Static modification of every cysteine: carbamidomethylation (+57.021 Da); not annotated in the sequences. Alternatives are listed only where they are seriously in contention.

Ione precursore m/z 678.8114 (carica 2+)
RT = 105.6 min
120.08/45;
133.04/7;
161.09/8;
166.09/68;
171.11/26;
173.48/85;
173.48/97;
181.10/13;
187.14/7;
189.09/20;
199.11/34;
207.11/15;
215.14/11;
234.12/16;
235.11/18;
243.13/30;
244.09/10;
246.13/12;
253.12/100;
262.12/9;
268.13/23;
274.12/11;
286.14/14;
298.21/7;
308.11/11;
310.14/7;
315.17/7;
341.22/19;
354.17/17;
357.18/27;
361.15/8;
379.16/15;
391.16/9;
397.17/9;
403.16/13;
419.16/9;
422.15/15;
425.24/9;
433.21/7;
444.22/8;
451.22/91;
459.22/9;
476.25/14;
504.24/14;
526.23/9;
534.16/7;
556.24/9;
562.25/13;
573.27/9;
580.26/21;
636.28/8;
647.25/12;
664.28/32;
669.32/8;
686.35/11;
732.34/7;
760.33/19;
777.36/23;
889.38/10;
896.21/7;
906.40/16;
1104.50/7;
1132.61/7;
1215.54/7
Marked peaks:
y1 +F	166.09
y2 +S	253.12
y3 +T	354.17
y4 +P	451.22
y5 +E	580.26
b2 +LE	243.13
b3 +N	357.18
b4 +F	504.24
b5 +C	664.28
b6 +I	777.36
b7 +E	906.40
b9 +PT	1104.50
y2-H2O	235.11
y4-H2O	433.21
y5-H2O	562.25
b5-NH3	647.25
b6-NH3	760.33
b7-NH3	889.38
a2	215.14
a4	476.25
a5	636.28
internal TS-CO	161.09
internal PT-CO	171.11
internal PT-H2O	181.10
internal TS	189.09
internal PT	199.11
internal NF-CO	234.12
internal EN	244.09
internal CI-CO	246.13
internal NF	262.12
internal PTS-H2O	268.13
internal CI	274.12
internal PTS	286.14
internal FC	308.11
internal ENF	391.16
internal CIE	403.16
internal NFC	422.15
Imm-F	120.08
Imm-C(cam)	133.04
Candidate sequences:
1) LENFCIEPTSF (confident, 99%)
Modifications: only the fixed ones; Formula: C61H89N13O20S; Monoisotopic mass: 1355.6068 Da; Backbone bonds with an ion: 9 of 10; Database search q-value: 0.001; Observed mass: 1355.608 Da; Order not fixed by the main ion series: L1-E2

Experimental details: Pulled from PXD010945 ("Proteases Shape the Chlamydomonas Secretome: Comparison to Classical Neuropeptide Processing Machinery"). Source organism: Chlamydomonas reinhardtii. Recorded for this sample: material: soluble secretome of mating gametes; extract: SDS-PAGE gel slice, tryptic digest. The digest was prepared with trypsin. Measured on Orbitrap Fusion (HCD).